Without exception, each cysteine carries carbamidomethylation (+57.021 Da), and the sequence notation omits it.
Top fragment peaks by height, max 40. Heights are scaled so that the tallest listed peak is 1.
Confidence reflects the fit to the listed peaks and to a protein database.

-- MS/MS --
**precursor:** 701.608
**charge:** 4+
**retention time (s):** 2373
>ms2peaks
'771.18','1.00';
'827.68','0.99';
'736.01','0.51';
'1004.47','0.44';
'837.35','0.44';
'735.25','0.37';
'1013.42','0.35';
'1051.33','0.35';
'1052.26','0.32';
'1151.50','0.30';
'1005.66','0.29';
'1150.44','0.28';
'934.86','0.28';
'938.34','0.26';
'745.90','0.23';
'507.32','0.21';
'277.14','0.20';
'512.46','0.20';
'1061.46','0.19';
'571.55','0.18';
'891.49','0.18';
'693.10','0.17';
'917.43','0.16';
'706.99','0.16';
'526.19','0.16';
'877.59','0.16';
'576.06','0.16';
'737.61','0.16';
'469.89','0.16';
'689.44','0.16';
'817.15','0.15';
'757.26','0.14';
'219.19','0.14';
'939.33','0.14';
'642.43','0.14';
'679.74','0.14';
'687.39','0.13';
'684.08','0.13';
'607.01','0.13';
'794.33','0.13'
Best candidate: VCEHPLSDIVIAGEAAHPLPHTFHR
Estimated probability: 0.99
PTMs: only the fixed ones | Calculated mass: 2802.4024 Da | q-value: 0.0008 | Protein match: E3 ubiquitin-protein ligase MYCBP2 (MYCBP2, O75592) | Protein positions: 3631-3655
Annotation: b8 2+ (469.89); b4 or b9 2+ (526.19); y10 2+ (607.01); y11 2+ (642.43); b13-H2O 2+ (687.39); y12 2+ (706.99); y13 2+ (735.25); y14 2+ (771.18); y6 (794.33); y15 2+ (827.68); b17-H2O 2+ (891.49); b8 (938.34); b8 13C (939.33); y8 (1004.47); b9 (1051.33); b10 (1150.44)

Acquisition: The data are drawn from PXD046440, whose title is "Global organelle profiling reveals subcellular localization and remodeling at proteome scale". Species in the dataset: Homo sapiens and Human coronavirus OC43. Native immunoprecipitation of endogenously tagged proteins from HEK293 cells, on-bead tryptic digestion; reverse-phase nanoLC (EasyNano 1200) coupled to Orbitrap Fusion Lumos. Recorded for this sample: strain: HEK293; material: cells. Protein cleavage by trypsin. Peptides were fragmented with HCD and the spectra were recorded on Orbitrap Fusion Lumos. Fragment tolerance: 0.5 m/z.